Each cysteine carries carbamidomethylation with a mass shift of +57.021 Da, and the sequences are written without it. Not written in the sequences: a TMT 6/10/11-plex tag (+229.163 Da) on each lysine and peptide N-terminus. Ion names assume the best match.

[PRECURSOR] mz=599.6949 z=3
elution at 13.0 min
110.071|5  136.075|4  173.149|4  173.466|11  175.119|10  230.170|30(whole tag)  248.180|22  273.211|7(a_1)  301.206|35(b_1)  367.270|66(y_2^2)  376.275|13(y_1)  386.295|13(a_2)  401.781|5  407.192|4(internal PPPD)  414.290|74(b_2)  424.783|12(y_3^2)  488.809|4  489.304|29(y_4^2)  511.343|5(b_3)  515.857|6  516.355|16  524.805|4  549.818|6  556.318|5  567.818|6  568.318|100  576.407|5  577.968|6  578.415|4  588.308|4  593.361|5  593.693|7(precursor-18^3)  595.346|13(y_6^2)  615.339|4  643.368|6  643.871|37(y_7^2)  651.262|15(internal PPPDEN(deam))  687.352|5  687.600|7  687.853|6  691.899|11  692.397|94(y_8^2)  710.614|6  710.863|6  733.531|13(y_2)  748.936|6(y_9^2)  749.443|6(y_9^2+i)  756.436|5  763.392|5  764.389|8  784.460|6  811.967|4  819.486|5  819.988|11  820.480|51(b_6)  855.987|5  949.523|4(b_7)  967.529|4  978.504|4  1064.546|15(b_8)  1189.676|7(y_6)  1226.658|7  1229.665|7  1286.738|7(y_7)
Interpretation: ALPPPDEN(deam)KK
How sure: 99%
Mods: deamidation on N8
Monoisotopic mass: 1796.0652 Da
Explained intensity: 61%
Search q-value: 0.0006
From protein: Cytochrome c oxidase polypeptide V (CTHT_0001220, G0RZ05)
Residues: 86-95

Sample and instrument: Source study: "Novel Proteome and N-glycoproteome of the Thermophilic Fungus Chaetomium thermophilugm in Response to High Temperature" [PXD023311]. The sample is from Thermochaetoides thermophila. Experimental condition: strain: CGMCC 3.17990; material: mycelium; medium: CCM medium; time: 3 days growth; temperature: 30, 50 and 55 °C mixed in one TMT set; fraction: 13. The protein sample was treated with trypsin for digestion. The fragmentation method was HCD, and the measurements were made on Q Exactive Plus.